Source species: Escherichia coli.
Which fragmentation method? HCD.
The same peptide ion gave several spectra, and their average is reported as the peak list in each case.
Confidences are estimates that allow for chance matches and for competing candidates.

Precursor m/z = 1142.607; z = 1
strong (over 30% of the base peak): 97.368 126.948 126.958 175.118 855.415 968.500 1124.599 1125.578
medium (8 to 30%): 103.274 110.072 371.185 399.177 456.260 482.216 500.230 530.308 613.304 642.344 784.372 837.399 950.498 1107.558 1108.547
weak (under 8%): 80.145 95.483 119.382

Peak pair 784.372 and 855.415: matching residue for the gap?
Gap: 71.043 | Match: alanine (A) | Residue mass: 71.037

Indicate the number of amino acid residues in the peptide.
11 residues in total.

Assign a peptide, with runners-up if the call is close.
  GFGHTLGNALR | 99%

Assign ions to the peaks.
1125.578: precursor-NH3, 175.118: y1, 855.415: b9, 1124.599: precursor-H2O, 968.500: b10, 500.230: b5, 371.185: a4, 784.372: b8, 399.177: b4, 110.072: immonium H, 530.308: y5, 482.216: b5-H2O, 837.399: b9-H2O, 950.498: b10-H2O, 613.304: b6